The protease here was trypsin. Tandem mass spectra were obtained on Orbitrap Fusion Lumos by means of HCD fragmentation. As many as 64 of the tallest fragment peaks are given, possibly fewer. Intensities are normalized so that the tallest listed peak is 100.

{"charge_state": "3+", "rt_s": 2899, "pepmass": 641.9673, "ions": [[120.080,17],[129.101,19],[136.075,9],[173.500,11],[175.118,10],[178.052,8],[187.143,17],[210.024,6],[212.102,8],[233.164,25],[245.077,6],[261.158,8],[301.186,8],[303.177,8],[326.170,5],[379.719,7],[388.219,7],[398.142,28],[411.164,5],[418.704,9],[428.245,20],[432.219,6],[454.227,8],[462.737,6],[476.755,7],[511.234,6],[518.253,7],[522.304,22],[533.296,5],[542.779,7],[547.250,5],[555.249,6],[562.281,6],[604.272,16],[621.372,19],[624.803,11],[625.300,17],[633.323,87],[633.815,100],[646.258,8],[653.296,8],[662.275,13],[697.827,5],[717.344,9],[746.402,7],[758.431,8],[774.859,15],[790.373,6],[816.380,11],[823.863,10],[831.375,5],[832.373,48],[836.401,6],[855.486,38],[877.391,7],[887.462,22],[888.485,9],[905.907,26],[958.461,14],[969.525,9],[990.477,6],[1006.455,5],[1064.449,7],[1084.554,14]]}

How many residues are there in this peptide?
The peptide has 15 residues.

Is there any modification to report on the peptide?
Yes, record carbamidomethylation on C9.

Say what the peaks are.
imm F (120.080); y1 (175.118); a2 (233.164); b2 (261.158); y2 (303.177); y3 (432.219); y4 (547.250); y13 3+ (555.249); y14 3+ (604.272); y10 2+ (653.296); y5 (662.275); y11 2+ (717.344); y12 2+ (774.859); y6 (790.373); y13-NH3 2+ (823.863); y13 2+ (832.373); y14 2+ (905.907); y8 (1064.449)

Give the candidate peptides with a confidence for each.
LFDDKLQNC(cam)KDDEQR 99%
Likely interfering peptide: QADNPHVALYR, charge 2, m/z 642.33; its peaks: y4 (522.304); y5 (621.372); y6 (758.431); y7 (855.486); y8 (969.525); y9 (1084.554)